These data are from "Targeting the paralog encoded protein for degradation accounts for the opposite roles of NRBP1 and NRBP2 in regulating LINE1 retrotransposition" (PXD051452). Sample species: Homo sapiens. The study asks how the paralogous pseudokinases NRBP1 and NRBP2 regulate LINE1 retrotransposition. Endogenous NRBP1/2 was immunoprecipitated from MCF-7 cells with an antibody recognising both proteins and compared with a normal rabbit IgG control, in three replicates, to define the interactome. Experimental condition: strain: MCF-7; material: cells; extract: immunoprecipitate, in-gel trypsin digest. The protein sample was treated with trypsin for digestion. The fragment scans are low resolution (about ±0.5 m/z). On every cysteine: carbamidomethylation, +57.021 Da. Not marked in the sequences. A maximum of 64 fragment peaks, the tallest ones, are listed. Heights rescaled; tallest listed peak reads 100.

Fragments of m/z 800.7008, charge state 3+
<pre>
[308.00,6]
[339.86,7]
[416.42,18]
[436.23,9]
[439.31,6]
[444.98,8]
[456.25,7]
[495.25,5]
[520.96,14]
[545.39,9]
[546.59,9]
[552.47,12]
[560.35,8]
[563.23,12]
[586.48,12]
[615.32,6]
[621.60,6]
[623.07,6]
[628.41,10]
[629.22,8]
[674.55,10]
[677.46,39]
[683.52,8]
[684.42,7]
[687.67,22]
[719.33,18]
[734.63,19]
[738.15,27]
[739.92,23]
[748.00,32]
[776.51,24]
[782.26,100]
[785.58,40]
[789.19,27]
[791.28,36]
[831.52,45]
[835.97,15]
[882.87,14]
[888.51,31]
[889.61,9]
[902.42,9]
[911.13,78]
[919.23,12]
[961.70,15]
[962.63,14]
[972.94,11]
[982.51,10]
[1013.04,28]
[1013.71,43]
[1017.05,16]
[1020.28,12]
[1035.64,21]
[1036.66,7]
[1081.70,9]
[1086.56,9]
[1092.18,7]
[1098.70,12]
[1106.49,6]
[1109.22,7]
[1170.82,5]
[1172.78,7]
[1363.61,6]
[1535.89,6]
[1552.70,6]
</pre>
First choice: not identified